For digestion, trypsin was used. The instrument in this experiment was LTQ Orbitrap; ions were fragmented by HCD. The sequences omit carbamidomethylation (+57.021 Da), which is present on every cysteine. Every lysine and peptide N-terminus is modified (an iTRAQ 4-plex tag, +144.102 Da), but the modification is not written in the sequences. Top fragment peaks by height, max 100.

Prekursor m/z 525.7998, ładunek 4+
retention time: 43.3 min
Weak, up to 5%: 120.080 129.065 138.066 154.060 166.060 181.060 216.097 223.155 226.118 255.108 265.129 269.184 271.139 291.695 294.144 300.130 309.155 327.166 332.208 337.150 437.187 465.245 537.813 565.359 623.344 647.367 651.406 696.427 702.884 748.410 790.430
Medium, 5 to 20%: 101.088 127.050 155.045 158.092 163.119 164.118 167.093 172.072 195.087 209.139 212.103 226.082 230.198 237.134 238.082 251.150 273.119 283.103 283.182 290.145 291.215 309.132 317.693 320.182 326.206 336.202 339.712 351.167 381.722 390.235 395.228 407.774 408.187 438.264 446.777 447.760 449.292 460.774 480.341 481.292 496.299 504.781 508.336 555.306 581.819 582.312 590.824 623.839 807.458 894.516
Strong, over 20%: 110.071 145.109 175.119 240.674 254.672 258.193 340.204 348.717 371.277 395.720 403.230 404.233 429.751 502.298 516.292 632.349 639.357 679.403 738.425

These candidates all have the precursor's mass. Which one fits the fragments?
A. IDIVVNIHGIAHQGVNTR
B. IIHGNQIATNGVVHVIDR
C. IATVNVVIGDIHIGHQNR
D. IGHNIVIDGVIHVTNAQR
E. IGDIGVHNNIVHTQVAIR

Best fit: B

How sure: 99%
Peaks accounted for: {"y1 +R": 175.119, "y2 +D": 290.145, "y3 +I": 403.230, "y4 +V": 502.298, "y5 +H": 639.357, "y5(2+)": 320.182, "y6 +V": 738.425, "y8 +GV": 894.516, "y8(2+)": 447.760, "y9(2+) +N": 504.781, "y10(2+) +T": 555.306, "y11(2+) +A": 590.824, "y12(2+) +I": 647.367, "b1 +I": 258.193, "b2 +I": 371.277, "b3 +H": 508.336, "b3(2+)": 254.672, "b4 +G": 565.359, "b4(2+)": 283.182, "b5 +N": 679.403, "b5(2+)": 340.204, "b6 +Q": 807.458, "b6(2+)": 404.233, "b7(2+) +I": 460.774, "b11(2+)": 632.349, "y1-NH3": 158.092, "y2-NH3": 273.119, "y11-H2O(2+)": 581.819, "y11-NH3(2+)": 582.312, "y13-NH3(2+)": 702.884, "b6-NH3": 790.430, "b6-H2O(2+)": 395.228, "b6-NH3(2+)": 395.720, "b9-H2O(2+)": 537.813, "b11-H2O(2+)": 623.344, "b11-NH3(2+)": 623.839, "a1": 230.198, "a3": 480.341, "a5": 651.406, "int. HG-CO": 167.093, "int. GN": 172.072, "int. HG": 195.087, "int. VH-CO": 209.139, "int. TN": 216.097, "int. IH-CO": 223.155, "int. VH": 237.134, "int. IH": 251.150, "int. NGV": 271.139, "int. GNQ": 300.130, "int. HGN": 309.132, "int. VVH": 336.202, "int. HGNQ": 437.187, "int. HVID": 465.245, "imm. H": 110.071, "intact tag": 145.109}